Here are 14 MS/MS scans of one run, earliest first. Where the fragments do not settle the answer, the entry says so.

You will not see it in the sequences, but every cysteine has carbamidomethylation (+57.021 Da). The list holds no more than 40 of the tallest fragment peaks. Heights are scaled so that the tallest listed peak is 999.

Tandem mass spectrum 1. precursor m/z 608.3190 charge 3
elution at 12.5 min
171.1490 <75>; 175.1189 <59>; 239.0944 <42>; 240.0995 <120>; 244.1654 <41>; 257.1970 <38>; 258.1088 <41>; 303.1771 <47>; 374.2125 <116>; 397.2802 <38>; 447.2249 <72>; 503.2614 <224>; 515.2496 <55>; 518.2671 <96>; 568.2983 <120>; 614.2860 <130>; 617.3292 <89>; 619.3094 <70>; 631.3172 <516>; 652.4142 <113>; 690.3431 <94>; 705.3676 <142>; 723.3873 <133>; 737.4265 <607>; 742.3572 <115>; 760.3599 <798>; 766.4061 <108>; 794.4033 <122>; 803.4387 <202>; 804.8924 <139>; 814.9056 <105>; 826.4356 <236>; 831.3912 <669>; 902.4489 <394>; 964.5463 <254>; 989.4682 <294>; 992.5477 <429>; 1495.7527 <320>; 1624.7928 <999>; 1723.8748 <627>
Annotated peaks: 175.1189: y1 +R, 303.1771: y2 +Q, 374.2125: y3 +A, 503.2614: y4 +E, 631.3172: y5 +Q, 760.3599: y6 +E, 831.3912: y7 +A, 902.4489: y8 +A, 989.4682: y9 +S, 1495.7527: y14, 1624.7928: y15 +E, 1723.8748: y16 +V, 737.4265: b7, 992.5477: b10 +PSA, 614.2860: y5-NH3, 742.3572: y6-H2O, 171.1490: a2, 240.0995: int(EQ-H2O), 258.1088: int(EQ)
Peptide call: VVERPVGPSAAEQEAQR
Est. probability: 0.99
Also possible: -
Elemental formula: C76H127N25O27
Calculated monoisotopic mass: 1821.9333 Da
Precursor mass error: +1.0 ppm
Measured neutral mass: 1821.935 Da

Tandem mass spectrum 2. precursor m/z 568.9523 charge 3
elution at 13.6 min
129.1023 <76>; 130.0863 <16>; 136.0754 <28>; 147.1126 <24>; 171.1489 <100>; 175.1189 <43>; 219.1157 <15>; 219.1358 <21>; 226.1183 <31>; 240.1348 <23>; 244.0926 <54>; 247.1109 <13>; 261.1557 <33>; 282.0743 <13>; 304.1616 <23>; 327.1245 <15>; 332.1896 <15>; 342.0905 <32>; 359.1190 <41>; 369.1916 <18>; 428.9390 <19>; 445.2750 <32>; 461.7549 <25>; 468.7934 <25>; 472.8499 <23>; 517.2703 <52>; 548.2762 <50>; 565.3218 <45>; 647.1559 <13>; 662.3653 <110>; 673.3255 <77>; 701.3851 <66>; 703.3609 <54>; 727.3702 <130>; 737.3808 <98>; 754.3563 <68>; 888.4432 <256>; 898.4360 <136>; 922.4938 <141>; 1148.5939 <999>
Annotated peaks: 147.1126: y1 +K, 261.1557: y2 +N, 445.2750: y4 +AL, 737.3808: y6 +YE, 369.1916: y6++, 922.4938: y8 +GK, 461.7549: y8++, 1148.5939: y10 +PE, 129.1023: y1-H2O, 130.0863: y1-NH3, 517.2703: y9-H2O++, 171.1489: a2, 244.0926: int(DQ), 359.1190: int(DQD), 136.0754: immonium Y
Peptide call: VVDQDPEGKYEALNK
Est. probability: 0.90
Also possible: -
Elemental formula: C74H117N19O27
Calculated monoisotopic mass: 1703.8366 Da
Precursor mass error: -0.9 ppm
Measured neutral mass: 1703.835 Da

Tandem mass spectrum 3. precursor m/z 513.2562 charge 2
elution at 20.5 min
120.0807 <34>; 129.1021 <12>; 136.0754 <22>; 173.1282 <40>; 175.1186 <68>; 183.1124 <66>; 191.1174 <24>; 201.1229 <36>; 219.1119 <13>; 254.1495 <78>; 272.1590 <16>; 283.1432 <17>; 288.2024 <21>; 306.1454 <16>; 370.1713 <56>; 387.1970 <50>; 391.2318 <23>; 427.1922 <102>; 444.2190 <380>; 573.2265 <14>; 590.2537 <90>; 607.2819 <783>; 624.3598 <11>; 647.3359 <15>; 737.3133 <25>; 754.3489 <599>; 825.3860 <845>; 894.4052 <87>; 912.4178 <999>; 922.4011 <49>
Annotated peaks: 175.1186: y1 +R, 387.1970: y3 +PD, 444.2190: y4 +G, 607.2819: y5 +Y, 754.3489: y6 +F, 825.3860: y7 +A, 912.4178: y8 +S, 201.1229: b2 +LS, 272.1590: b3 +A, 370.1713: y3-NH3, 427.1922: y4-NH3, 590.2537: y5-NH3, 894.4052: y8-H2O, 183.1124: b2-H2O, 254.1495: b3-H2O, 173.1282: a2, 191.1174: int(AF-CO), 219.1119: int(AF), 306.1454: int(SAF), 120.0807: immonium F, 136.0754: immonium Y
Peptide call: LSAFYGPDR
Est. probability: 0.99
Also possible: -
Elemental formula: C47H68N12O14
Calculated monoisotopic mass: 1024.4978 Da
Precursor mass error: +0.1 ppm
Measured neutral mass: 1024.498 Da

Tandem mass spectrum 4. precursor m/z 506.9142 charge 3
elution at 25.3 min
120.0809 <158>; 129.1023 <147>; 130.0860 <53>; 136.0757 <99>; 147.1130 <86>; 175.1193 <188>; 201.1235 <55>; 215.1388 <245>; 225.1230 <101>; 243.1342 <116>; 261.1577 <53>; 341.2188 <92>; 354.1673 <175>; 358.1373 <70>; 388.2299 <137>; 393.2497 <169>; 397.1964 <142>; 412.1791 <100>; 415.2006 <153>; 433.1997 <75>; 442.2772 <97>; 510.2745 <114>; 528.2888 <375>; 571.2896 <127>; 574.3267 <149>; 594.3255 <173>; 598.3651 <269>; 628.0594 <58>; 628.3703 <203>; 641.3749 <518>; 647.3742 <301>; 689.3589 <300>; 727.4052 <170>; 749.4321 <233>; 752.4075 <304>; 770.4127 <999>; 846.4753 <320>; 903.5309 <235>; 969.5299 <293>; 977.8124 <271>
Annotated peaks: 175.1193: y1 +R, 388.2299: y4 +AAA, 574.3267: y6 +SV, 689.3589: y7 +D, 215.1388: b2 +TI, 136.0757: immonium Y
Peptide call: TIYYM(ox)AADSVAAAR
Est. probability: 0.90
Also possible: -
Elemental formula: C66H103N17O22S
Calculated monoisotopic mass: 1517.7184 Da
Precursor mass error: +1.5 ppm
Measured neutral mass: 1517.721 Da

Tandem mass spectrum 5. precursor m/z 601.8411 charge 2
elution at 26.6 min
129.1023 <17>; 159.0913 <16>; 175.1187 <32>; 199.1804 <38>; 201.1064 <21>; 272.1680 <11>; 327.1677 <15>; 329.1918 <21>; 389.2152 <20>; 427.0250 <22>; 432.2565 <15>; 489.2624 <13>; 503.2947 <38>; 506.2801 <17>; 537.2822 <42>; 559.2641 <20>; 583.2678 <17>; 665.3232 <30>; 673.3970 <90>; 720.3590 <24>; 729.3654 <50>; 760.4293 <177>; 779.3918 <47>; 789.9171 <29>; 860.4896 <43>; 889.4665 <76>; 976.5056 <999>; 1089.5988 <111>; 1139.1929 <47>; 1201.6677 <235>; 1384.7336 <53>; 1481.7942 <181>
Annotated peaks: 175.1187: y1 +R, 432.2565: y4 +SGI, 503.2947: y5 +A, 673.3970: y7 +GI, 760.4293: y8 +S, 889.4665: y9 +E, 976.5056: y10 +S, 1089.5988: y11 +L, 199.1804: a2
Peptide call: ILSESGIASGIR
Est. probability: 0.99
Also possible: -
Elemental formula: C51H91N15O18
Calculated monoisotopic mass: 1201.6667 Da
Precursor mass error: +0.8 ppm
Measured neutral mass: 1201.668 Da

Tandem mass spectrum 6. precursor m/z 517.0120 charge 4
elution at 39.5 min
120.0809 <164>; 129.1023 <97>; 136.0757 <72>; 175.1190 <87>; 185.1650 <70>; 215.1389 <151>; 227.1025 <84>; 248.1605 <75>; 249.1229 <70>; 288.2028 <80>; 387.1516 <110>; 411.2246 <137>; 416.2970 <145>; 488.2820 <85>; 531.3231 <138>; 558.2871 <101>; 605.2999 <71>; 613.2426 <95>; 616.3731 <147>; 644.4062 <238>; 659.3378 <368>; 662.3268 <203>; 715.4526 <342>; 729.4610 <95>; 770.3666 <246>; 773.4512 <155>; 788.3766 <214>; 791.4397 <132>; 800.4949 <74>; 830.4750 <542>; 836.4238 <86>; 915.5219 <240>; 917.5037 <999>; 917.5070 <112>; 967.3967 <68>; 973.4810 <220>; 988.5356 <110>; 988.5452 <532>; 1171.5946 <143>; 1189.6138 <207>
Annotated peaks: 175.1190: y1 +R, 288.2028: y2 +L, 488.2820: y4 +AE, 616.3731: y5 +K, 729.4610: y6 +L, 800.4949: y7 +A, 915.5219: y8 +D, 136.0757: immonium Y
Peptide call: GKPIMTDEDYDALKAELR
Est. probability: 0.90
Also possible: -
Elemental formula: C89H145N23O31S
Calculated monoisotopic mass: 2064.0198 Da
Precursor mass error: -0.4 ppm
Measured neutral mass: 2064.019 Da

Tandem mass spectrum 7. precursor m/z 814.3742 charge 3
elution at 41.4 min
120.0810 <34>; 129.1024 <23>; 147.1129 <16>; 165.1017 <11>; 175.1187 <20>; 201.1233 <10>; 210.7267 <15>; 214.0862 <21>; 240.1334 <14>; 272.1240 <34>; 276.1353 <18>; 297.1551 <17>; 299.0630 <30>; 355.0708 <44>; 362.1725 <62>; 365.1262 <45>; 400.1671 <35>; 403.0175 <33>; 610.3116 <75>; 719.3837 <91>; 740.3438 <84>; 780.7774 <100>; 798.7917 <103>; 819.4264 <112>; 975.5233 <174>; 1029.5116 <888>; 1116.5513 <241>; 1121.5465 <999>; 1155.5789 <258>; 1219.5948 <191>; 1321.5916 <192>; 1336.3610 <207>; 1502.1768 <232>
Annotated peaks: 147.1129: y1 +K, 819.4264: y8, 975.5233: y10 +GV, 1219.5948: y12 +PM(ox), 610.3116: y12++, 272.1240: b3 +VGD, 201.1233: y2-NH3, 129.1024: a2, 120.0810: immonium F
Peptide call: VGDFPGAASCM(ox)LPM(ox)GVTSENVAAK
Est. probability: 0.60
Also possible: anything else 0.40
Measured neutral mass: 2440.101 Da

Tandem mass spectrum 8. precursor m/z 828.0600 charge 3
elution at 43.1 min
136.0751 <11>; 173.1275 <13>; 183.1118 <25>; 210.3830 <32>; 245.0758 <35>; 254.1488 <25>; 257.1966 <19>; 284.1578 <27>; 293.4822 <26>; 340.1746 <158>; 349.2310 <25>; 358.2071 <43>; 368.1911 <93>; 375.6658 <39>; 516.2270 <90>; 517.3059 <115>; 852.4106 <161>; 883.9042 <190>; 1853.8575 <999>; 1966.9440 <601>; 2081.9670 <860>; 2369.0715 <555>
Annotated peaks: 517.3059: y5, 883.9042: y17++, 1853.8575: y18 +S, 1966.9440: y19 +L, 2081.9670: y20 +D, 2369.0715: y23 +SAE, 516.2270: b5, 358.2071: y3-NH3, 183.1118: b2-H2O, 254.1488: b3-H2O, 173.1275: a2, 245.0758: int(ED)
Peptide call: LSAEDLSGADRSDVGFETDAAISR
Est. probability: 0.90
Also possible: -
Elemental formula: C102H164N30O42
Calculated monoisotopic mass: 2481.1619 Da
Precursor mass error: -1.5 ppm
Measured neutral mass: 2481.158 Da

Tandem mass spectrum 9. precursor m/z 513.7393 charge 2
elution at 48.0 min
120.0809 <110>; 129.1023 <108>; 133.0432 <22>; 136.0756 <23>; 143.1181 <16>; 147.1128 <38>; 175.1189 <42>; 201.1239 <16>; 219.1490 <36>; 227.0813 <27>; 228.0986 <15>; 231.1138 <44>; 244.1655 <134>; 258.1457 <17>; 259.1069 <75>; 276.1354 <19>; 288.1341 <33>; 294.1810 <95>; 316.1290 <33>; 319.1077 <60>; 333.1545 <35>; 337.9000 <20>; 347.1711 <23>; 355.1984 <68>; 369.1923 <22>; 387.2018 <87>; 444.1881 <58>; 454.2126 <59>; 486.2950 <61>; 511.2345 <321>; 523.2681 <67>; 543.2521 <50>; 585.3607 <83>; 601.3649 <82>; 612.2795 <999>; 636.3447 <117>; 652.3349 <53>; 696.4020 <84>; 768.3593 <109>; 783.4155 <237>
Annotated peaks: 147.1128: y1 +K, 294.1810: y2 +F, 454.2126: y3 +C, 511.2345: y4 +G, 612.2795: y5 +T, 259.1069: b2 +(pyro)-QF, 316.1290: b3 +G, 129.1023: y1-H2O, 347.1711: y6-H2O++, 231.1138: a2, 288.1341: a3, 201.1239: int(VT), 258.1457: int(GVT), 319.1077: int(TGC), 120.0809: immonium F, 133.0432: immonium C(cam)
Peptide call: (pyro)-QFGVTGCFK
Est. probability: 0.99
Also possible: -
Elemental formula: C47H67N11O13S
Calculated monoisotopic mass: 1025.4641 Da
Precursor mass error: -0.0 ppm
Measured neutral mass: 1025.464 Da

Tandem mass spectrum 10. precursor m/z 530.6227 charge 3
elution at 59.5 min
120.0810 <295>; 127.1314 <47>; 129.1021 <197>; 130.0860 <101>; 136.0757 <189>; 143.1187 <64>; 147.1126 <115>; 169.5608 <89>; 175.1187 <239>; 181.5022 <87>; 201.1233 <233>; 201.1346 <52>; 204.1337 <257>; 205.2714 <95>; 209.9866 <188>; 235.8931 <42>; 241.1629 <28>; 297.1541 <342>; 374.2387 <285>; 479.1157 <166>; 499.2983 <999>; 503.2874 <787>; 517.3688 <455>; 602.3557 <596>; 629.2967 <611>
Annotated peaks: 147.1126: y1 +K, 204.1337: y2 +G, 374.2387: y4 +AV, 503.2874: y5 +E, 602.3557: y6 +V, 201.1233: b2 +SL, 129.1021: y1-H2O, 130.0860: y1-NH3, 297.1541: int(PAQ), 120.0810: immonium F
Peptide call: SLSPAQVSFAVEAVGK
Est. probability: 0.90
Also possible: -
Elemental formula: C71H116N18O23
Calculated monoisotopic mass: 1588.8461 Da
Precursor mass error: +0.1 ppm
Measured neutral mass: 1588.846 Da

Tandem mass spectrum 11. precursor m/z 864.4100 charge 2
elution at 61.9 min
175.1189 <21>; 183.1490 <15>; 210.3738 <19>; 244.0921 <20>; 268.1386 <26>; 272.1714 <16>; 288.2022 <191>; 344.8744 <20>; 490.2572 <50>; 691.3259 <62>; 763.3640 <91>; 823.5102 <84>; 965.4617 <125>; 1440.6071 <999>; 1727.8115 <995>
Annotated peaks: 175.1189: y1 +R, 288.2022: y2 +I, 490.2572: y4 +SD, 763.3640: y7 +SAD, 268.1386: b2 +(pyro)-QR, 965.4617: b7, 1440.6071: b12, 1727.8115: parent
Peptide call: (pyro)-QRPLWWDSADSDIR
Est. probability: 0.90
Also possible: -
Elemental formula: C77H110N22O24
Calculated monoisotopic mass: 1726.8063 Da
Precursor mass error: -0.5 ppm
Measured neutral mass: 1726.805 Da

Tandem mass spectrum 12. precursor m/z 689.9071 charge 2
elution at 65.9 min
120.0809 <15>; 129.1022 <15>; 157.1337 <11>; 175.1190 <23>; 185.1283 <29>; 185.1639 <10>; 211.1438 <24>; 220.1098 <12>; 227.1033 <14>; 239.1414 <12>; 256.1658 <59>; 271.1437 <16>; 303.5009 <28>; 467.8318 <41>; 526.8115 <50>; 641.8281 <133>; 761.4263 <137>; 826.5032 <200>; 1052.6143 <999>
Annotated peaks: 175.1190: y1 +R, 826.5032: y7, 1052.6143: y9 +PE, 526.8115: y9++, 185.1283: b2 +LA, 256.1658: b3 +A, 157.1337: a2, 211.1438: int(PL), 227.1033: int(PE)
Peptide call: LAAAPESPLQLLR
Est. probability: 0.90
Also possible: -
Elemental formula: C62H107N17O18
Calculated monoisotopic mass: 1377.7980 Da
Precursor mass error: +1.2 ppm
Measured neutral mass: 1377.800 Da

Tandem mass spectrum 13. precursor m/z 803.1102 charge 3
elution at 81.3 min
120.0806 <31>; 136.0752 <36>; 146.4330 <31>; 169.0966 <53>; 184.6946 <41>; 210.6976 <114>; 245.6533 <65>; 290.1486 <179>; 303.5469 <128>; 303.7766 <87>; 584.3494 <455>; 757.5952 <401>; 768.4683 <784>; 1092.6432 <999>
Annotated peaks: 584.3494: y6, 768.4683: y8 +AI, 1092.6432: y12, 290.1486: b3 +AFA, 169.0966: int(PA), 120.0806: immonium F
Peptide call: AFAAVGVDPAIM(ox)GVGPAVAIPAAVAR
Est. probability: 0.60
Also possible: anything else 0.40
Measured neutral mass: 2406.309 Da

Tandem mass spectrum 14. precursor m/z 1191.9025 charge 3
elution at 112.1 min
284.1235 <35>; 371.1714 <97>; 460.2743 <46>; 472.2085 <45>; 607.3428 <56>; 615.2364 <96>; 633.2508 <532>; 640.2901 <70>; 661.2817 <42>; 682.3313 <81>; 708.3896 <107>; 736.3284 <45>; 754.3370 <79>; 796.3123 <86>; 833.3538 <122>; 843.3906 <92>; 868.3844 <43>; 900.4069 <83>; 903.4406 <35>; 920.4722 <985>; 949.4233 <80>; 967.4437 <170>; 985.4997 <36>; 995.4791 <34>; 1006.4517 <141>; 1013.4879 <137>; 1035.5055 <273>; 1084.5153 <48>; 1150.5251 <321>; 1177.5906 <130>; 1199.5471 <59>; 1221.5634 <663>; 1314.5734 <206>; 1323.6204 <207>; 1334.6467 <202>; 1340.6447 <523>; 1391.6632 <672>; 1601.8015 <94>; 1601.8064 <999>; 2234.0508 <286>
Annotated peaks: 460.2743: y4, 607.3428: y5 +F, 708.3896: y6 +T, 920.4722: y8 +PD, 1035.5055: y9 +D, 1150.5251: y10 +D, 1221.5634: y11 +A, 1334.6467: y12 +L, 1391.6632: y13 +G, 1601.8064: y15 +PL, 2234.0508: y21, 967.4437: b11, 1177.5906: b13 +PL, 1340.6447: b14 +Y, 903.4406: y8-NH3, 949.4233: b11-H2O, 1323.6204: b14-NH3, 284.1235: int(PGE), 633.2508: int(PGESFD), 661.2817: int(PDTFAE)
Peptide call: VNGGPAGEGLDPLYPGESFDPLGLADDPDTFAELK
Est. probability: 0.90
Also possible: -
Elemental formula: C160H237N37O56
Calculated monoisotopic mass: 3572.6835 Da
Precursor mass error: +0.6 ppm
Measured neutral mass: 3572.686 Da

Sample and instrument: Sample from Chlamydomonas reinhardtii. Cells disrupted with glass beads; membrane-enriched pellet solubilized in SDS/Laemmli, stacked in NuPAGE gel, in-gel trypsin digestion; nanoLC-MS/MS on a C18 column with 120-min gradient, Q Exactive HF, label-free. Sample details: material: cells, membrane-enriched pellet; treatment: UV-B; time: 16 h; medium: High Salt Medium. Proteins were proteolysed with trypsin. Data acquired on Q Exactive HF.